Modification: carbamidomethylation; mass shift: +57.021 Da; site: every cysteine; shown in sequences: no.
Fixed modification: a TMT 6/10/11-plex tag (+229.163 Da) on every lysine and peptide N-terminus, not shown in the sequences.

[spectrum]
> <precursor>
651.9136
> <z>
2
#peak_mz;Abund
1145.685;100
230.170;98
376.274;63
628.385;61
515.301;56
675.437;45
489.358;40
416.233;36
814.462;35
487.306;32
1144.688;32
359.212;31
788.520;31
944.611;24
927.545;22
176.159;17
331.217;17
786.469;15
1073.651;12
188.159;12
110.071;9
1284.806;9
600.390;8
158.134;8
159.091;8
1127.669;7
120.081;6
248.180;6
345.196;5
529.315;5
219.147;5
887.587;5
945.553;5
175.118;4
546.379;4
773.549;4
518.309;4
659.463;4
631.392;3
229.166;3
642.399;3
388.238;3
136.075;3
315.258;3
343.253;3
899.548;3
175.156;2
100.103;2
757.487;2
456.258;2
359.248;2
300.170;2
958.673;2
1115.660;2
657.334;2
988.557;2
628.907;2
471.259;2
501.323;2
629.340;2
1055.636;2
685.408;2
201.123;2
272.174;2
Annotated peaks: 376.274 -> y1; 489.358 -> y2; 675.437 -> y3; 788.520 -> y4; 887.587 -> y5; 944.611 -> y6; 359.212 -> b1; 416.233 -> b2; 515.301 -> b3; 628.385 -> b4; 814.462 -> b5; 927.545 -> b6; 359.248 -> y1-NH3; 331.217 -> a1; 388.238 -> a2; 487.306 -> a3; 600.390 -> a4; 786.469 -> a5; 899.548 -> a6; 272.174 -> LW-CO internal; 300.170 -> LW internal; 456.258 -> GVLW internal; 159.091 -> imm W; 230.170 -> intact tag
Suggested sequence: EGVLWLK (confidence 0.99)
Formula: C57[13C]8H105N11[15N]2O14
Mass error: +1.0 ppm
Matched intensity: 68%
Bond coverage: 6 of 6
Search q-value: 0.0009
Protein: phosphatidylinositol-3,4-bisphosphate 4-phosphatase (NEMVEDRAFT_v1g239540, A7RN83)
Taxon: Nematostella vectensis

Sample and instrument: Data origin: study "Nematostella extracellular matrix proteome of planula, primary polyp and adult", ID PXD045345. The biological material was derived from Nematostella vectensis. Recorded for this sample: material: decellularized mesoglea (extracellular matrix). Protease used: trypsin. For these measurements the instrument was Q Exactive.